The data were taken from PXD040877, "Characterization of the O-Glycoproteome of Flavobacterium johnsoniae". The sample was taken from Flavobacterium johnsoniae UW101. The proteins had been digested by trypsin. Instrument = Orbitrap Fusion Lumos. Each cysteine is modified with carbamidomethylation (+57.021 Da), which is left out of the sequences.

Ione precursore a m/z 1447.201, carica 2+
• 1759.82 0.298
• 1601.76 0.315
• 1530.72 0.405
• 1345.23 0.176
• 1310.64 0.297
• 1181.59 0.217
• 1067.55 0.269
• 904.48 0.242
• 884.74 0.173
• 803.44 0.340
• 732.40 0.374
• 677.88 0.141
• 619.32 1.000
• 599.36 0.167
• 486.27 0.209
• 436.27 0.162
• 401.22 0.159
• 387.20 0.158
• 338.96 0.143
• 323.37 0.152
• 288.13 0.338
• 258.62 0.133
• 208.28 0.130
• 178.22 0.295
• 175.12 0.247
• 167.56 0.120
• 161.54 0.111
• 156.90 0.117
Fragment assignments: 175.12 is y1+ | 619.32 is y6+ | 732.40 is y7+ | 803.44 is y8+ | 904.48 is y9+ | 1067.55 is y10+ | 1181.59 is y11+ | 1310.64 is y12+ | 1530.72 is y14+ | 1601.76 is y15+ | 1759.82 is y17+ | 486.27 is b5-H2O+ | 599.36 is b6-H2O+
Leading candidate: VVFGTINNTSTGTAGYENYTAISTNAAR - good, 90%
Elemental formula: C124H193N35O45
Monoisotopic mass: 2892.3890 Da
Share of listed intensity explained: 64%
Bonds covered: 11 of 27
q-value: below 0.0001
From protein: Peptidase family M4, thermolysin (Fjoh_0886, A5FLJ5)
Protein positions: 708-735
Neutral mass: 2892.387 Da
Order not fixed by the main ion series: V1-T11, G12-T13, G15-Y16, S23-A27